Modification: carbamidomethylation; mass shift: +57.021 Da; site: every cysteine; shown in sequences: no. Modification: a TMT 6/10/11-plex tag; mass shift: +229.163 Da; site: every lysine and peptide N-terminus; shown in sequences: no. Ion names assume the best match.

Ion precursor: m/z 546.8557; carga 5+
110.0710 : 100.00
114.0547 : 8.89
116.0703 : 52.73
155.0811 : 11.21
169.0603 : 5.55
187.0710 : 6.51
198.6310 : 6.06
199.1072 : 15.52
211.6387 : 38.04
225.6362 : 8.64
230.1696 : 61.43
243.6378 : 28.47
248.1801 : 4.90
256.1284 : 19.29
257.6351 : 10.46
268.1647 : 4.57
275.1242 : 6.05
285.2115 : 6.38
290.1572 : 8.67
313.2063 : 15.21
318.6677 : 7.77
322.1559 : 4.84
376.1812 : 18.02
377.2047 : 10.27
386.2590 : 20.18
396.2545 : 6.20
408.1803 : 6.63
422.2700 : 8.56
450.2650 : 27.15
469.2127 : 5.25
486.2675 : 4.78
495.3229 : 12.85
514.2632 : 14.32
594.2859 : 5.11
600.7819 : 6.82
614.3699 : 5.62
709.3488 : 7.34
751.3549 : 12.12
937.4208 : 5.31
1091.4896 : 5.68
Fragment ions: [(116.0703, "y1 +P"), (377.2047, "b1 +M[Oxidation]"), (514.2632, "b2 +H"), (257.6351, "b2++"), (322.1559, "b3++ +E"), (408.1803, "b5++ +GD"), (199.1072, "y2-H3PO4"), (256.1284, "y3-H3PO4"), (709.3488, "y8-H3PO4"), (450.2650, "b2-CH4SO"), (751.3549, "b5-CH4SO"), (937.4208, "b7-CH4SO"), (1091.4896, "b9-CH4SO"), (486.2675, "a2"), (155.0811, "int. GP"), (169.0603, "int. EG-H2O"), (187.0710, "int. EG"), (268.1647, "int. PGL"), (275.1242, "int. HH"), (495.3229, "int. HK"), (110.0710, "H immonium"), (230.1696, "cleaved tag")]
Potential peptides:
1) M[Oxidation]HEGDEGPGHHHKPGLGEGT[Phospho]P	high, 90%
PTMs: oxidation on M1 and phosphorylation on T20
Monoisotopic mass: 2729.2423 Da
Precursor mass error: -0.1 ppm
Explained intensity: 66%
Protein's organism: Homo sapiens
Precursor neutral mass: 2729.242 Da
Order not shown by the fragments: G4-D5, E6-T20

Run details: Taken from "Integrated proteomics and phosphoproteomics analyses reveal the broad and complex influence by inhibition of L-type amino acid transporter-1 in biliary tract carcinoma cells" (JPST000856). Species: Homo sapiens. Sample details: strain: KKU-213; material: biliary tract cancer cells; extract: IMAC phosphopeptide enrichment. Protease used: trypsin. Acquired on Q Exactive.